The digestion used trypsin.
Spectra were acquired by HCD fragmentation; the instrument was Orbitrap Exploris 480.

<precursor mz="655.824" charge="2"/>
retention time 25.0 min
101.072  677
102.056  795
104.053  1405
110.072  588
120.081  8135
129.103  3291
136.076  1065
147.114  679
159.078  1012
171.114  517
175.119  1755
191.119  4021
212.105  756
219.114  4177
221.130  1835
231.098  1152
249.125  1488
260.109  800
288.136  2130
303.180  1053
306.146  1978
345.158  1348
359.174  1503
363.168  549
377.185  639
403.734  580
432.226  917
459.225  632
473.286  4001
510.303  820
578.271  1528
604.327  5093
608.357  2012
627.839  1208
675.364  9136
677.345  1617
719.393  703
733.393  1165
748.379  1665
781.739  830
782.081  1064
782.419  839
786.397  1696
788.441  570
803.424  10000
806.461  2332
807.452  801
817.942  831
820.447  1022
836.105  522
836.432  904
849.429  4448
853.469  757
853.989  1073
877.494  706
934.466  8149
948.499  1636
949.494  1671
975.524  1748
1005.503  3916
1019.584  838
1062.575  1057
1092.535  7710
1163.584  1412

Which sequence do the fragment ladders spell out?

With a charge of 2+, the precursor at m/z 655.824 amounts to 1309.633 Da as a neutral molecule.

From a start of water plus a proton (19.018), the y ions read from the C-terminal end:
y1 175.119: +156.101 = R
y2 303.180: +128.061 = Q
y4 473.286: +170.106 = possibly A + V, or G + L/I (order not shown)
y5 604.327: +131.041 = M
y6 675.364: +71.037 = A
y7 803.424: +128.060 = Q
y8 934.466: +131.042 = M
y9 1005.503: +71.037 = A
y10 1092.535: +87.032 = S
Interval from the last y ion to the full peptide (MH+): 218.11 = possibly A + F (order not shown)

In the b series, reading runs from the N-terminus and begins at a proton (1.007):
b2 219.114: +218.107 = possibly A + F (order not shown)
b3 306.146: +87.032 = S
b4 377.185: +71.039 = A

Sequence with mass gaps: <gap 218.107>SAMQAM<gap 170.106>QR.

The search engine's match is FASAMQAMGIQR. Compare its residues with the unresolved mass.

FA weighs 218.106, for the gap of 218.107.
GI weighs 170.106, for the gap of 170.106.
Whole peptide: calculated 1309.627 Da, measured 1309.633.

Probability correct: 99%
Fragment annotation:
  101.07 immonium Q
  104.05 immonium M
  120.08 immonium F
  159.08 int. AS
  171.11 int. GI
  175.12 y1
  191.12 a2
  219.11 b2
  260.11 int. MQ
  288.14 b3-H2O
  303.18 y2
  306.15 b3
  359.17 b4-H2O
  377.19 b4
  459.23 y8-NH3²⁺
  473.29 y4
  604.33 y5
  675.36 y6
  786.40 y7-NH3
  803.42 y7
  934.47 y8
  1005.50 y9
  1092.54 y10
Apparently also in the isolation window: KIFSQELEIAPTPLHNK [z=3] - y1 147.11, y5 608.36, b6 733.39, y7 806.46, y8 877.49, b8 975.52